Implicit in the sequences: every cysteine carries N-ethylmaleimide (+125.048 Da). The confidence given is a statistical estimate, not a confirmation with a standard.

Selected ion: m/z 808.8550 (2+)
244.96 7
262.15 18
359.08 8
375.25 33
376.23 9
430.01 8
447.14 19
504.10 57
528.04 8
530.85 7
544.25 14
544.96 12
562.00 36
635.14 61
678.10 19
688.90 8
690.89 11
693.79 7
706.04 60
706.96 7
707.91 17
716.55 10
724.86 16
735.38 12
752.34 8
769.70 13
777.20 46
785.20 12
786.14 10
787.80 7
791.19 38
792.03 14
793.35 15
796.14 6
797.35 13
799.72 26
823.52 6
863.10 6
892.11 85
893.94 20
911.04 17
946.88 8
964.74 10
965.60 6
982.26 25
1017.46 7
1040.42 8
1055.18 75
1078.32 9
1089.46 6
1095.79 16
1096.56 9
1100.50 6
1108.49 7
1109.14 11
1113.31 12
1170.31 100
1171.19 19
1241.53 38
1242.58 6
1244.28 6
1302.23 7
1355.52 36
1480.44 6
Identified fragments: 375.25 (y3), 504.10 (y4), 635.14 (y5), 706.04 (y6), 777.20 (y7), 892.11 (y8), 1055.18 (y9), 528.04 (y9^2+), 1170.31 (y10), 1241.53 (y11), 1355.52 (y12), 678.10 (y12^2+), 735.38 (y13^2+), 447.14 (b4), 562.00 (b5), 911.04 (b8), 982.26 (b9), 1113.31 (b10), 359.08 (b3-NH3), 430.01 (b4-NH3), 544.96 (b5-NH3), 707.91 (b6-NH3), 262.15 (y2 or b2), 799.72 (p-H2O^2+), 376.23 (y3 M+1), 706.96 (y6 M+1), 1171.19 (y10 M+1), 1242.58 (y11 M+1)
Call: FNNADYDAAMELSR (confidence 99%)
PTMs: none | Formula: C68H101N19O25S | Precursor mass error: +1.1 ppm | Matched intensity: 70% | Bond coverage: 11 of 13 | Observed mass: 1615.695 Da | Order taken from the database: L12-R14

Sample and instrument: The proteins were cleaved with trypsin. The fragmentation method was CID, and the measurements were made on Orbitrap Fusion Lumos. Fragment m/z values are accurate only to about 0.5.